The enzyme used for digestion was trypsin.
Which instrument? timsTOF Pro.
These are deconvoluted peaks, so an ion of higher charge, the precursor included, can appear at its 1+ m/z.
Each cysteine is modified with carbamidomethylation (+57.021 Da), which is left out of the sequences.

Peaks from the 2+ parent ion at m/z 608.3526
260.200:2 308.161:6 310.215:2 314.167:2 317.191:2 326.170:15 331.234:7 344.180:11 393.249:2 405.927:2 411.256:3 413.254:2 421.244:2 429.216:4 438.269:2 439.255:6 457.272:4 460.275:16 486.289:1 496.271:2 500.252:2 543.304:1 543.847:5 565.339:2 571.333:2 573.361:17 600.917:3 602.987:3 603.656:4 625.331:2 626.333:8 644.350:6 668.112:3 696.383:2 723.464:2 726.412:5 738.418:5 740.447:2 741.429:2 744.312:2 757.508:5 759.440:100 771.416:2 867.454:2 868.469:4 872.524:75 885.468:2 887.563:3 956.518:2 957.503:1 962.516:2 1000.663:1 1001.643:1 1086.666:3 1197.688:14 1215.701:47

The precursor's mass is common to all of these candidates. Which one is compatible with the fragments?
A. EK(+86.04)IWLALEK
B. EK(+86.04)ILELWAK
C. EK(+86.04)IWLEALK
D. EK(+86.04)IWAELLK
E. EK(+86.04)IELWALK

Result: C, EK(+86.04)IWLEALK.

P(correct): 90%
Fragment assignments: y2 = 260.200, y3 = 331.234, y4 = 460.275, y5 = 573.361, y6 = 759.440, y7 = 872.524, y8 = 1086.666, b2 = 344.180, b3 = 457.272, b6 = 885.468, b7 = 956.518, y6-H2O = 741.429, b2-H2O = 326.170, b3-H2O = 439.255, b4-H2O = 625.331, b5-H2O = 738.418, b6-H2O = 867.454, precursor = 1215.701, int(IWL) = 413.254, int(WLE) = 429.216, int(WLEA) = 500.252